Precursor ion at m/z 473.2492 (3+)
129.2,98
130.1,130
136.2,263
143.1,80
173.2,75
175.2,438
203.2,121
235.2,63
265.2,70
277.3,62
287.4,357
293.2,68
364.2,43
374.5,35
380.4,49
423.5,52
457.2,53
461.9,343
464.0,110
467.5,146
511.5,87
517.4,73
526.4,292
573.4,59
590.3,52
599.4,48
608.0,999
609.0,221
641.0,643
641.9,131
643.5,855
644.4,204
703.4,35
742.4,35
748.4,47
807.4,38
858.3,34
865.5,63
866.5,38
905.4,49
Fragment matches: y1 (175.2), y5 (573.4), y5++ (287.4), b7 (748.4), b8++ (423.5), b10++ (517.4), a2 (173.2), parent-H2O+++ (467.5), imm(Y) (136.2)
Candidates:
  EASLYSPPSTLPR [0.50]

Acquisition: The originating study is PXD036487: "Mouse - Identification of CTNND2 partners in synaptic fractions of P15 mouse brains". Organism: Mus musculus. The study seeks binding partners of the synaptic protein CTNND2 (delta-catenin) in developing synapses. Synaptic membrane fractions from postnatal day 15 mouse brains were immunoprecipitated with an anti-CTNND2 antibody or control rabbit IgG, and the bound proteins were identified by LC-MS/MS. The protease used was trypsin. Spectra were recorded on Orbitrap Fusion using HCD fragmentation. Expect fragment mass errors of up to 0.5 m/z.